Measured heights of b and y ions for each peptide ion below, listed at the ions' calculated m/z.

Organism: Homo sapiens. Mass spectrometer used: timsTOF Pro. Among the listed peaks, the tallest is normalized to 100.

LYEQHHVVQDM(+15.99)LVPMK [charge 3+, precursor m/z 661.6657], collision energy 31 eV
277.155   33 b2, 375.206   100 y3
404.690   62 b6^2, 406.197   21 b3
454.225   49 b7^2, 474.274   24 y4
503.759   43 b8^2, 567.788   67 b9^2
587.359   18 y5, 625.302   69 b10^2
656.841   17 y11^2, 698.819   43 b11^2
725.371   61 y12^2, 734.394   53 y6
755.361   33 b12^2, 808.374   8 b6
849.421   34 y7, 853.921   55 y14^2
907.442   9 b7, 977.479   46 y8
1006.510   30 b8, 1076.548   15 y9

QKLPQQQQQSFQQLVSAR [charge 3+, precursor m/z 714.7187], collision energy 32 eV
257.161   38 b2, 333.188   47 y3
370.245   53 b3, 401.233   48 y7^2
426.240   30 b7^2, 432.257   41 y4
467.298   29 b4, 490.270   36 b8^2
545.341   34 y5, 554.299   100 b9^2
582.312   47 y10^2, 595.356   34 b5
597.815   40 b10^2, 646.341   61 y11^2
673.399   79 y6, 710.371   51 y12^2
723.415   52 b6, 735.378   36 b12^2
799.408   34 b13^2, 801.458   55 y7
851.473   18 b7, 855.950   51 b14^2
886.956   33 y15^2, 943.498   90 y16^2
948.526   34 y8, 979.532   39 b8
1035.558   15 y9, 1163.617   31 y10
1194.623   34 b10, 1469.750   31 b12

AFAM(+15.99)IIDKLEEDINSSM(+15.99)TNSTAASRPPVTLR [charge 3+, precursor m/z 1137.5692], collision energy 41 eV
290.150   64 b3, 550.269   14 b5
735.905   28 y14^2, 778.380   16 b7
1132.053   100 y21^2, 1253.116   88 y23^2
1317.164   72 y24^2, 1365.141   16 b25^2
1392.672   88 b12

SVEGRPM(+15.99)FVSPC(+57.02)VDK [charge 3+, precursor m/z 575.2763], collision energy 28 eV
261.123   18 y4^2, 309.649   41 y5^2
361.208   39 y3, 510.253   30 b9^2
521.239   24 y4, 529.273   24 b5
598.278   31 y10^2, 618.292   58 y5
704.839   36 y12^2, 705.324   48 y6
769.361   100 y13^2, 773.361   8 b7
804.392   25 y7, 818.895   36 y14^2
920.429   15 b8, 1019.498   27 b9
1106.530   14 b10, 1195.549   7 y10

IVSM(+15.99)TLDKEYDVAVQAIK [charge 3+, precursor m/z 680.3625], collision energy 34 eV
300.192   28 b3, 331.234   16 y3
364.737   73 y7^2, 459.293   43 y4
548.275   29 b5, 558.361   17 y5
629.398   72 y6, 632.351   41 y11^2
656.310   21 b11^2, 689.864   30 y12^2
705.845   32 b12^2, 728.466   18 y7
746.406   18 y13^2, 776.386   8 b7
796.930   55 y14^2, 843.493   58 y8
913.964   100 y16^2, 963.498   32 y17^2
1006.557   11 y9, 1135.599   18 y10
1378.721   49 y12, 1481.719   25 b13

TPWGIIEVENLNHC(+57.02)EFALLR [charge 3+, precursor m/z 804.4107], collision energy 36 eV
288.203   36 y2, 385.187   32 b3
401.287   37 y3, 442.208   63 b4
472.324   35 y4, 523.266   43 y8^2
555.293   51 b5, 619.393   8 y5
668.377   40 b6, 693.851   35 y11^2
748.435   35 y6, 752.383   45 b13^2
758.372   55 y12^2, 797.419   21 b7
807.906   27 y13^2, 872.428   32 y14^2
908.466   27 y7, 928.970   57 y15^2
985.512   100 y16^2, 1005.973   40 b17^2
1014.023   69 y17^2, 1025.530   23 b9
1045.525   18 y8, 1062.515   36 b18^2
1107.062   37 y18^2, 1159.568   7 y9
1272.652   6 y10, 1386.695   6 y11

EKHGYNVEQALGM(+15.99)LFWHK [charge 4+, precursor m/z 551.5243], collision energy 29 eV
284.172   100 y2, 395.204   77 b3
414.704   37 b7^2, 452.225   35 b4
467.734   74 y7^2, 470.251   54 y3
479.225   47 b8^2, 543.254   59 b9^2
559.794   27 y9^2, 578.773   74 b10^2
615.289   66 b5, 617.319   89 y4
623.824   45 y10^2, 663.826   74 b12^2
729.331   53 b6, 730.404   91 y5
828.400   48 b7, 876.432   36 y14^2
877.439   34 y6, 904.943   51 y15^2
934.460   74 y7, 957.442   23 b8
973.473   55 y16^2, 1047.544   55 y8
1156.538   34 b10